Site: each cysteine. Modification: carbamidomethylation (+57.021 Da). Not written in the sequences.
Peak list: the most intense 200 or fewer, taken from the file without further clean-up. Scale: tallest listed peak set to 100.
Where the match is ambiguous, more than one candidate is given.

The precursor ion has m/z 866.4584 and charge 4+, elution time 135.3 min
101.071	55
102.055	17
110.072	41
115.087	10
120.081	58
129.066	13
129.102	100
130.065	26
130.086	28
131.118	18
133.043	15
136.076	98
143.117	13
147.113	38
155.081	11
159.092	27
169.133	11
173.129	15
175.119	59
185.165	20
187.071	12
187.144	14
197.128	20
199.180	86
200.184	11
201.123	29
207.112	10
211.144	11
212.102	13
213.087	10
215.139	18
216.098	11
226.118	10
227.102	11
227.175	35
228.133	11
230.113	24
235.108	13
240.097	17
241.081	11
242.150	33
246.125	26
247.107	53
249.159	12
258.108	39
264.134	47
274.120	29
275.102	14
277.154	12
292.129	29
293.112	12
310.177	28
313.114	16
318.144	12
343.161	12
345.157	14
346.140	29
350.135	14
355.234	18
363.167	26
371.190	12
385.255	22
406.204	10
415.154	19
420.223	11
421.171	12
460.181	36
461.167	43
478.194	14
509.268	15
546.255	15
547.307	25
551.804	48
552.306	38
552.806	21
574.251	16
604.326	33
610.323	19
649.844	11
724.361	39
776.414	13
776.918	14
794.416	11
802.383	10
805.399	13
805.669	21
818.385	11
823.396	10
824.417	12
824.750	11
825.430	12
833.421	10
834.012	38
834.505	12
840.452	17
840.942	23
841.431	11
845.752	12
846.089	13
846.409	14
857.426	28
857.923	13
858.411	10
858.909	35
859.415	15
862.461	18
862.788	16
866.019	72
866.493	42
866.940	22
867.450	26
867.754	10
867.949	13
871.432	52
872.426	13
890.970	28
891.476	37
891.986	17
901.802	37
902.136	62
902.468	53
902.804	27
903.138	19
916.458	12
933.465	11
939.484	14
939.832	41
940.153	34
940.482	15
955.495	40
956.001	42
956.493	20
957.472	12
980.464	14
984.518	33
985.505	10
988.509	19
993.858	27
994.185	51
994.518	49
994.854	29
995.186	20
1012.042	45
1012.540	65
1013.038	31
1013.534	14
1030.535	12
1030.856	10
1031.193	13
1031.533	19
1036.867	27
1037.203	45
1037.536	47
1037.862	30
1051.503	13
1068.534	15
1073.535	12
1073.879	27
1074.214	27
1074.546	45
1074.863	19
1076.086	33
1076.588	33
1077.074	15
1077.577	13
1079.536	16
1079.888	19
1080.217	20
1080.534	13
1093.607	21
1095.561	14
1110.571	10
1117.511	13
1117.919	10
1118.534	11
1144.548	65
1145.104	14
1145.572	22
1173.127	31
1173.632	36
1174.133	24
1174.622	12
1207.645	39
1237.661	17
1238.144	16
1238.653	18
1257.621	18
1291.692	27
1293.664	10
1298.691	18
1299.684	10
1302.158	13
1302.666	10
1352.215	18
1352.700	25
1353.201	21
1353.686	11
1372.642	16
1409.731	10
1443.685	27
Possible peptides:
- ILQEYITQEGHKLETGAPRPPATVTNAVSWR (prob. 0.99)
Modifications: none; Precursor error: -0.3 ppm; Explained intensity: 35%; Cleavages seen: 17 of 30; Source protein: AP-1 complex subunit mu-1 (AP1M1, Q9BXS5); Taxon: Homo sapiens; Measured neutral mass: 3461.804 Da; Order taken from the database: T7-Q8, G10-H11, G16-A17, P18-R19, P20-V24, T25-A27, V28-W30
Labelled peaks:
m/z 101.07: immonium Q
m/z 102.06: immonium E
m/z 110.07: immonium H
m/z 136.08: immonium Y
m/z 159.09: immonium W
m/z 175.12: y1
m/z 199.18: a2
m/z 200.18: a2 13C
m/z 212.10: int(TGA-H2O)
m/z 226.12: int(GAP)
m/z 227.18: b2
m/z 230.11: int(TGA)
m/z 355.23: b3
m/z 371.19: int(LQE)
m/z 421.17: int(QEY)
m/z 547.31: y4
m/z 649.84: y12^2
m/z 776.41: y14^2
m/z 776.92: y14^2 13C
m/z 825.43: y23^3
m/z 833.42: y7
m/z 840.45: y16^2
m/z 890.97: y17^2
m/z 891.48: y17^2 13C
m/z 901.80: y25^3
m/z 902.14: y25^3 13C
m/z 902.47: y25^3 13C2
m/z 902.80: y25^3 13C3
m/z 939.48: y26^3
m/z 955.50: y18^2
m/z 956.00: y18^2 13C
m/z 993.86: y27^3
m/z 994.19: y27^3 13C
m/z 994.52: y27^3 13C2
m/z 994.85: y27^3 13C3
m/z 1012.04: y19^2
m/z 1012.54: y19^2 13C
m/z 1013.04: y19^2 13C2
m/z 1013.53: y19^2 13C3
m/z 1036.87: y28^3
m/z 1037.20: y28^3 13C
m/z 1037.54: y28^3 13C2
m/z 1037.86: y28^3 13C3
m/z 1076.09: y20^2
m/z 1076.59: y20^2 13C
m/z 1079.54: y29^3
m/z 1173.13: y22^2
m/z 1173.63: y22^2 13C
m/z 1174.13: y22^2 13C2
m/z 1237.66: y23^2
m/z 1298.69: y12
m/z 1299.68: y12 13C
m/z 1352.22: y25^2

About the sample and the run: The origin of the sample is Homo sapiens. Recorded for this sample: material: peripheral blood mononuclear cells; treatment: inflammatory stimulation; extract: cytoplasmic protein fraction; method: Q Exactive, shotgun LC-MS/MS. Digestion protease: trypsin. The spectra were recorded with HCD fragmentation.